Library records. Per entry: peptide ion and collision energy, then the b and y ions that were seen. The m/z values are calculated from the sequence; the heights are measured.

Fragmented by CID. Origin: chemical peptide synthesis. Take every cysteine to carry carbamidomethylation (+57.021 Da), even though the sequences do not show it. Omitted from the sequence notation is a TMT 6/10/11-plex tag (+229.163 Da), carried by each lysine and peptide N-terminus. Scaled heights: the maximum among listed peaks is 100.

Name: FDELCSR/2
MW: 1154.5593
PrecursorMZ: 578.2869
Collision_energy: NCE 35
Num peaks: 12
175.119 5 y1
262.151 4 y2
377.239 11 b1
422.182 4 y3
492.266 100 b2
535.266 47 y4
621.308 59 b3
664.308 93 y5
734.392 39 b4
779.335 22 y6
894.423 25 b5
981.455 17 b6

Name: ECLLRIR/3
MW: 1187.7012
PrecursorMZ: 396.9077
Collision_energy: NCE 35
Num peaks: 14
175.119 32 y1
222.656 2 y3++
279.198 11 y4++
288.203 21 y2
335.740 7 y5++
359.213 56 b1
415.755 51 y6++
444.304 13 y3
451.260 100 b5++
507.802 41 b6++
519.243 65 b2
557.388 3 y4
632.328 33 b3
745.412 3 b4

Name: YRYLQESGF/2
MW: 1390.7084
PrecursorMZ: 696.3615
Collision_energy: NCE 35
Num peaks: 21
223.108 4 y2
310.140 5 y3
393.234 6 b1
413.245 5 b4++
439.182 2 y4
477.274 28 b5++
500.248 2 y8++
541.795 75 b6++
549.335 18 b2
567.241 4 y5
585.311 47 b7++
613.822 100 b8++
680.325 11 y6
712.398 3 b3
825.482 11 b4
843.388 2 y7
953.541 15 b5
999.489 7 y8
1082.583 12 b6
1169.615 5 b7
1226.637 4 b8

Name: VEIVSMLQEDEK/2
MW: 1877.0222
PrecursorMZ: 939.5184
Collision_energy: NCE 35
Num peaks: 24
329.239 21 b1
376.276 26 y1
458.281 79 b2
505.318 94 y2
571.365 73 b3
604.805 1 y8++
620.345 31 y3
670.434 74 b4
749.388 30 y4
757.466 40 b5
775.403 1 y11++
877.446 41 y5
888.506 43 b6
990.531 49 y6
1001.590 44 b7
1121.571 27 y7
1129.649 23 b8
1208.603 100 y8
1258.691 21 b9
1307.671 64 y9
1373.718 84 b10
1420.755 37 y10
1502.761 23 b11
1549.798 38 y11

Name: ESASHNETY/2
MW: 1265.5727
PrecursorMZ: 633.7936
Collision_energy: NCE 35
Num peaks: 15
283.129 3 y2
359.213 1 b1
371.190 12 b5++
428.212 42 b6++
446.245 1 b2
492.733 100 b7++
517.282 6 b3
526.214 11 y4
543.257 79 b8++
604.314 12 b4
663.273 3 y5
741.373 20 b5
750.305 2 y6
855.416 5 b6
984.458 2 b7

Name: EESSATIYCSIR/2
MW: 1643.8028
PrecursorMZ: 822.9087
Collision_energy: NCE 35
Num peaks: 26
288.203 3 y2
359.213 52 b1
375.235 12 y3
406.210 3 y6++
456.734 5 y7++
488.255 83 b2
492.253 6 y8++
535.266 19 y4
575.287 31 b3
579.285 3 y10++
643.806 11 y11++
662.319 29 b4
698.329 37 y5
733.357 44 b5
811.413 15 y6
834.404 44 b6
912.461 41 y7
947.488 73 b7
983.498 36 y8
1070.530 39 y9
1110.552 40 b8
1157.562 100 y10
1270.582 19 b9
1286.604 59 y11
1357.614 18 b10
1470.698 18 b11

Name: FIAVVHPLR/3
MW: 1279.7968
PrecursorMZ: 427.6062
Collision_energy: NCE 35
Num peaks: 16
175.119 5 y1
193.132 1 y3++
261.661 24 y4++
288.203 1 y2
311.195 8 y5++
360.729 3 y6++
377.239 1 b1
385.256 100 y3
448.781 29 b6++
490.323 5 b2
522.315 45 y4
561.360 23 b3
621.383 13 y5
660.428 44 b4
720.452 2 y6
759.497 48 b5

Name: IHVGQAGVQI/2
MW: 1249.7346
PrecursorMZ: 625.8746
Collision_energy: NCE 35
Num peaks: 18
260.160 5 y2
343.254 1 b1
382.734 3 b5++
418.253 4 b6++
446.764 22 b7++
480.313 4 b2
487.287 2 y5
496.298 32 b8++
560.327 100 b9++
579.382 6 b3
636.403 2 b4
672.367 2 y7
764.462 6 b5
771.436 2 y8
835.499 7 b6
892.520 3 b7
908.495 1 y9
991.589 24 b8

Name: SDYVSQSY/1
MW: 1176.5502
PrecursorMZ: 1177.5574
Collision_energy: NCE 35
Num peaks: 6
432.229 71 b2
595.292 69 b3
694.361 100 b4
781.393 45 b5
909.452 93 b6
996.484 78 b7

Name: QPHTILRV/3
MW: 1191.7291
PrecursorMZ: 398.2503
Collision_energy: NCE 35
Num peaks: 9
274.187 20 y2
296.674 87 b3++
347.198 67 b4++
358.229 40 b1
387.271 33 y3
455.282 7 b2
500.355 53 y4
592.340 13 b3
601.403 100 y5

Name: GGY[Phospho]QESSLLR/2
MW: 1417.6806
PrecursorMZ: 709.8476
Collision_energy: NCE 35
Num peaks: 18
287.192 10 b1
288.203 17 y2
344.213 8 b2
401.287 18 y3
488.319 27 y4
566.755 2 y9++
575.351 94 y5
587.243 21 b3
704.394 1 y6
715.301 22 b4
832.452 10 y7
844.344 100 b5
931.376 9 b6
1018.408 7 b7
1075.482 6 y8
1131.492 15 b8
1132.503 23 y9
1244.576 64 b9

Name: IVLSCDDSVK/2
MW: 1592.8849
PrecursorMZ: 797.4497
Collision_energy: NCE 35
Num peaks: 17
343.254 35 b1
376.276 32 y1
442.323 43 b2
475.344 7 y2
555.407 35 b3
562.376 100 y3
642.439 16 b4
677.403 45 y4
802.469 2 b5
917.496 44 b6
952.461 20 y6
1032.523 86 b7
1039.493 57 y7
1119.555 12 b8
1152.577 47 y8
1218.624 17 b9
1251.645 55 y9

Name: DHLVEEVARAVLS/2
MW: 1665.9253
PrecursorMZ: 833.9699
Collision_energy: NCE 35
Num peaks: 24
345.197 35 b1
476.750 15 b6++
482.256 21 b2
526.285 9 b7++
545.341 3 y5
561.803 6 b8++
595.340 24 b3
616.378 9 y6
639.854 24 b9++
661.875 6 y12++
675.372 44 b10++
694.409 24 b4
715.446 26 y7
724.907 91 b11++
781.449 100 b12++
823.451 12 b5
844.489 15 y8
952.494 21 b6
973.531 26 y9
1051.562 9 b7
1072.600 35 y10
1122.599 6 b8
1185.684 18 y11
1322.743 41 y12